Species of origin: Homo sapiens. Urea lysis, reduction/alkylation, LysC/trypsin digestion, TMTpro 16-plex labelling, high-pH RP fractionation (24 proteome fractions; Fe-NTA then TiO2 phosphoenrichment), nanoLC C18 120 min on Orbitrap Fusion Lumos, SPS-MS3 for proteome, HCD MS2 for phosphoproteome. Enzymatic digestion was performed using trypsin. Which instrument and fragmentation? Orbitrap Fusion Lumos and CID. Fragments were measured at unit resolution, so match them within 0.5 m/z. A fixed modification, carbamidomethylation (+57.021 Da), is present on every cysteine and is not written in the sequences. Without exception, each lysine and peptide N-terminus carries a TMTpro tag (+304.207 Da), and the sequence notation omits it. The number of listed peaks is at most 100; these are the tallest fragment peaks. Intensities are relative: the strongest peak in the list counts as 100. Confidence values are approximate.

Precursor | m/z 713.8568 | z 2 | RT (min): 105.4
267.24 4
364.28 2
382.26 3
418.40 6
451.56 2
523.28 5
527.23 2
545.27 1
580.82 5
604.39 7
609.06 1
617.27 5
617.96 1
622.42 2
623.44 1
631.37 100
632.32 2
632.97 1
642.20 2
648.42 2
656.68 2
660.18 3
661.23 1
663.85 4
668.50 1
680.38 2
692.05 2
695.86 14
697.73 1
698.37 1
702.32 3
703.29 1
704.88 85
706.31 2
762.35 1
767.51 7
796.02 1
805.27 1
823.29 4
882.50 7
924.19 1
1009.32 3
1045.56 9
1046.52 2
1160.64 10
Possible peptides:
#1 ISVYDYDTF	0.99
PTMs: only the fixed ones | Theoretical neutral mass: 1425.6989 Da | Error: +0.1 ppm | Matched intensity: 47% | Cleavages seen: 6 of 8 | From protein: Myoferlin (MYOF, Q9NZM1) | Residues: 1620-1628 | Specificity: one end was not made by the enzyme | Residues whose order the peaks leave open: S2-V3, T8-F9
Identified fragments: 267.24 (y2), 382.26 (y3), 660.18 (y5), 823.29 (y6), 1009.32 (y8), 418.40 (b1), 604.39 (b3), 767.51 (b4), 882.50 (b5), 1045.56 (b6), 1160.64 (b7), 704.88 (prec-18^2), 661.23 (y5 isotope), 1046.52 (b6 isotope)